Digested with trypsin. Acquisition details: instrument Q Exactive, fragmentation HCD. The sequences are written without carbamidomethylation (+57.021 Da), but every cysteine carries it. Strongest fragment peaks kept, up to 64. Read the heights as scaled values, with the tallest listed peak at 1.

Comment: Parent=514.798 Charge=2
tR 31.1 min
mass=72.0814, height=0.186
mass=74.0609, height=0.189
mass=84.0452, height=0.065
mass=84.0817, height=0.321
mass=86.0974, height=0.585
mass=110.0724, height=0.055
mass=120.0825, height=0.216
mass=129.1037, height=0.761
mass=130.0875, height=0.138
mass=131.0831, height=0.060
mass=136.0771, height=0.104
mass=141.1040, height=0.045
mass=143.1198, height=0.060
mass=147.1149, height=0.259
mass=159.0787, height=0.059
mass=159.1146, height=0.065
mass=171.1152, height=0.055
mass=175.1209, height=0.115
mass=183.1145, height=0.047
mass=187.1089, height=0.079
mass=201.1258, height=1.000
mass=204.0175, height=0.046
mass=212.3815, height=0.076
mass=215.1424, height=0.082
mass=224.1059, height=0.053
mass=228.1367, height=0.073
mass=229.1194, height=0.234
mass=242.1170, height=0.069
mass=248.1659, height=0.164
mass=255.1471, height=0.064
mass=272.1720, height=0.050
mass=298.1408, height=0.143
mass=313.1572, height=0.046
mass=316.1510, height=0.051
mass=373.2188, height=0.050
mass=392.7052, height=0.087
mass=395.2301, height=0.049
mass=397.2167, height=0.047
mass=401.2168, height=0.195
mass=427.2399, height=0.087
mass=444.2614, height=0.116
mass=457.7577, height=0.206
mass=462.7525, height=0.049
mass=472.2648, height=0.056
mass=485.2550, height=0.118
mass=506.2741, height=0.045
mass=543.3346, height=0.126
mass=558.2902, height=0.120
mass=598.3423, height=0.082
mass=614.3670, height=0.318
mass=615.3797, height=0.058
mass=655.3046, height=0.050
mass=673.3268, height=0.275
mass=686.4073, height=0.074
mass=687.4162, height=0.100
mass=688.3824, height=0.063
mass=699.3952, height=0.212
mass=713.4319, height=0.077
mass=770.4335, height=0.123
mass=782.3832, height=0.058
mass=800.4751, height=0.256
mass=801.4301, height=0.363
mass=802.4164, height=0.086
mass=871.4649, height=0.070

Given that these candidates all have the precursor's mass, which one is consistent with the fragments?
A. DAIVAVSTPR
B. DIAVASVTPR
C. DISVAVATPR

C

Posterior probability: 99%
Explained peaks: 175.1209 = y1, 272.1720 = y2, 373.2188 = y3, 444.2614 = y4, 543.3346 = y5, 614.3670 = y6, 713.4319 = y7, 800.4751 = y8, 229.1194 = b2, 316.1510 = b3, 255.1471 = y2-17, 427.2399 = y4-17, 298.1408 = b3-18, 397.2167 = b4-18, 201.1258 = a2, 506.2741 = precursor-17^2, 72.0814 = immonium V, 74.0609 = immonium T, 86.0974 = immonium L/I